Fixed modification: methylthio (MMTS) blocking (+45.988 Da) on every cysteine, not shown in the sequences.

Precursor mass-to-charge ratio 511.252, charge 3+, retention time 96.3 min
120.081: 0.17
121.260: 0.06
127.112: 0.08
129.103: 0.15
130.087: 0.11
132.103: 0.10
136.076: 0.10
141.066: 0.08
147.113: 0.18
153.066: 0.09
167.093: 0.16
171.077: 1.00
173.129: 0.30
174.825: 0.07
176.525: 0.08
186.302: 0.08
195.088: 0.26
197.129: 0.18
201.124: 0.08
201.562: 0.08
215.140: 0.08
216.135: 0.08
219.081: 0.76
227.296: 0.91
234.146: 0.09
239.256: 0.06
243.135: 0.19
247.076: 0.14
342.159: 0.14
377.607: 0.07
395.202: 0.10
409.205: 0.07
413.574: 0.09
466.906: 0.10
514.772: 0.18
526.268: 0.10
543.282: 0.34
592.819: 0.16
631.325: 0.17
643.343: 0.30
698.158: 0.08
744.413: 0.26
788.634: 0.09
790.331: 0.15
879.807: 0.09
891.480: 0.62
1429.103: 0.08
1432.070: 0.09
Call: DMTVGHFIHM[Oxidation]LSK, probability 99%
Modified residues: oxidation on M10
Molecular formula: C67H106N18O19S2
Monoisotopic mass: 1530.7323 Da
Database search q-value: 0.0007
Peak annotations:
m/z 147.113: y1
m/z 234.146: y2
m/z 631.325: y5
m/z 744.413: y6
m/z 891.480: y7
m/z 514.772: y8 2+
m/z 543.282: y9 2+
m/z 592.819: y10 2+
m/z 643.343: y11 2+
m/z 247.076: b2
m/z 129.103: y1-H2O
m/z 130.087: y1-NH3
m/z 216.135: y2-H2O
m/z 219.081: a2
m/z 342.159: int(GHF)
m/z 395.202: int(TVGH)
m/z 120.081: immonium F

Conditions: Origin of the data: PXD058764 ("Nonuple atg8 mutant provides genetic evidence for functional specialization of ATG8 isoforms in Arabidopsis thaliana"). Biological source: Arabidopsis thaliana. The sample: strain: Col-0; material: seedlings, 7-day-old; extract: streptavidin pull-down of biotinylated proteins, on-bead trypsin digest. Protease for the digest: trypsin. Acquisition: HCD on Orbitrap Exploris 480.